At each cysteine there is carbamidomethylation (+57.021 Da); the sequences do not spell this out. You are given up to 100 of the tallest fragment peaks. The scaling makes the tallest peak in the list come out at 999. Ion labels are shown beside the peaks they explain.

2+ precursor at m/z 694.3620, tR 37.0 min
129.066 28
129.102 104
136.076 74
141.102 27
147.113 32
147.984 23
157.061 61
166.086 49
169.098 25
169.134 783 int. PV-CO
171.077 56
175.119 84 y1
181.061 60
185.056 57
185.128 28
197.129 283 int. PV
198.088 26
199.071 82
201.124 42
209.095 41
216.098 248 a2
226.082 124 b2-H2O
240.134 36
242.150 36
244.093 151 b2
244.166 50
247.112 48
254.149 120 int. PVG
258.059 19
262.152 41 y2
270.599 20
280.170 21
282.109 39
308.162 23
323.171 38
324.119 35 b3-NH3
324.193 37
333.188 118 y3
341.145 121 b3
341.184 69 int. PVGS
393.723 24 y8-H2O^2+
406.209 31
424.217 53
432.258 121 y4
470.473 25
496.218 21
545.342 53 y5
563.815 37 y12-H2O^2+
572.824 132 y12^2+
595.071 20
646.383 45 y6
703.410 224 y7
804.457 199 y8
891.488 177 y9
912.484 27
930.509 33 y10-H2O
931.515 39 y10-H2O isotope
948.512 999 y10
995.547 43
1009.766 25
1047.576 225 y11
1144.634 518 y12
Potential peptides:
* NEPVGSTGTIVASR (99%)
Modifications: none | Theoretical neutral mass: 1386.7103 Da | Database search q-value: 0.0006 | Precursor neutral mass: 1386.709 Da | Residues the ladder does not order: N1-E2

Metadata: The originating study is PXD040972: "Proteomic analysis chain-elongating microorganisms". The sample: organism: Clostridium kluyveri-dominated enrichment culture; material: cell pellet; medium: mineral medium. The enzyme used for digestion was trypsin. The mass spectrometer used was Q Exactive, with HCD as the fragmentation method.